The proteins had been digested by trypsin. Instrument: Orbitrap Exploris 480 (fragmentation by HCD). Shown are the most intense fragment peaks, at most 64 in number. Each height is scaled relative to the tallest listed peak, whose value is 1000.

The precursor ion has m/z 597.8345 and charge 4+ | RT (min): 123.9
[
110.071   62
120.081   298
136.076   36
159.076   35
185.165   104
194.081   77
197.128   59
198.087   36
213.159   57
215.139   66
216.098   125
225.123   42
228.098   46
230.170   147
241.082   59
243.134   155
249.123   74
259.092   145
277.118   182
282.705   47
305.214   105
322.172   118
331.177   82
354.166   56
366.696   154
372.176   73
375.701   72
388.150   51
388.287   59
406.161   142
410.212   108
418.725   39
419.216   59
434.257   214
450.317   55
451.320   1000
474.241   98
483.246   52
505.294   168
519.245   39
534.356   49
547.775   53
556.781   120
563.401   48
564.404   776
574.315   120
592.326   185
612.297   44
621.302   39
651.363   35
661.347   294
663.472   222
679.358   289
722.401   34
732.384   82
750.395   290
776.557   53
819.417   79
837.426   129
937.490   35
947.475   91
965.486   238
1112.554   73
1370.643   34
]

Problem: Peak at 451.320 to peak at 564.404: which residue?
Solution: Delta = 113.084; match: leucine or isoleucine (L/I) (residue mass 113.084).

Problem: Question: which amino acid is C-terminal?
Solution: K, that is, lysine.

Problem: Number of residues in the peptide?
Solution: A total of 16 residues.

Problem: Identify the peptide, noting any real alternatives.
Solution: [TMTpro]-EASSASQFEELEIVLK[TMTpro] (confidence 99%)

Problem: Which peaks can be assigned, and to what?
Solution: immonium F 120.081 | internal-AS 159.076 | internal-IV-CO 185.165 | internal-SQ-H2O 198.087 | internal-IV 213.159 | internal-EL-CO 215.139 | internal-SQ 216.098 | internal-EL-H2O 225.123 | internal-EE-H2O 241.082 | internal-EL 243.134 | internal-FE-CO 249.123 | internal-EE 259.092 | internal-FE 277.118 | y(2)++ 282.705 | intact tag 305.214 | internal-EEL-H2O 354.166 | internal-EEL 372.176 | internal-FEE-H2O 388.150 | internal-FEE 406.161 | b(1) 434.257 | y(1) 451.320 | b(2) 505.294 | internal-FEEL 519.245 | y(2) 564.404 | b(3)-H2O 574.315 | b(3) 592.326 | a(4) 651.363 | b(4)-H2O 661.347 | y(3) 663.472 | b(4) 679.358 | a(5) 722.401 | b(5)-H2O 732.384 | b(5) 750.395 | y(4) 776.557 | b(6)-H2O 819.417 | b(6) 837.426 | a(7) 937.490 | b(7)-H2O 947.475 | b(7) 965.486 | b(8) 1112.554 | b(10) 1370.643

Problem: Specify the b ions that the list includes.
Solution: b1, b2, b3, b4, b5, b6, b7, b8 and b10.

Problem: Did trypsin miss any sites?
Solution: The peptide contains none.

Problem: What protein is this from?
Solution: Kinectin (KTN1, Q86UP2), residues 921 to 936.